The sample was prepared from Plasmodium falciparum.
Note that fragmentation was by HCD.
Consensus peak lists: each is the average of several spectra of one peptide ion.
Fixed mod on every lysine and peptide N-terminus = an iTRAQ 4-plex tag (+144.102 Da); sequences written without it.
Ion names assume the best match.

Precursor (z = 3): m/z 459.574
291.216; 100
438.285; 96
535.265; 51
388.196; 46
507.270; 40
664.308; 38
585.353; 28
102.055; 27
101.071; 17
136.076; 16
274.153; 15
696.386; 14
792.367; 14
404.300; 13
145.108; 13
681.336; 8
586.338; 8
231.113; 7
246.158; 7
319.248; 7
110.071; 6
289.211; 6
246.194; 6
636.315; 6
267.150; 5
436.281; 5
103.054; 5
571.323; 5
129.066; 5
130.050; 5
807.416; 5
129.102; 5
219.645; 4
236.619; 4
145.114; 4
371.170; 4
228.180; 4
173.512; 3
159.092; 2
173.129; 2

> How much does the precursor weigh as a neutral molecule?
Computed: 1375.700 Da. Method: (m/z − 1.00728) × 3.

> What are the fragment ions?
101.07	imm. Q
102.06	imm. E
145.11	tag ion
219.65	y2++
246.16	a1+
274.15	b1+
291.22	y1+
371.17	b2-NH3+
388.20	b2+
438.29	y2+
507.27	a3+
535.27	b3+
585.35	y3+
636.32	a4+
664.31	b4+
696.39	y4-NH3+
792.37	b5+

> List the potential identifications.
ENFEQFFK (near certain)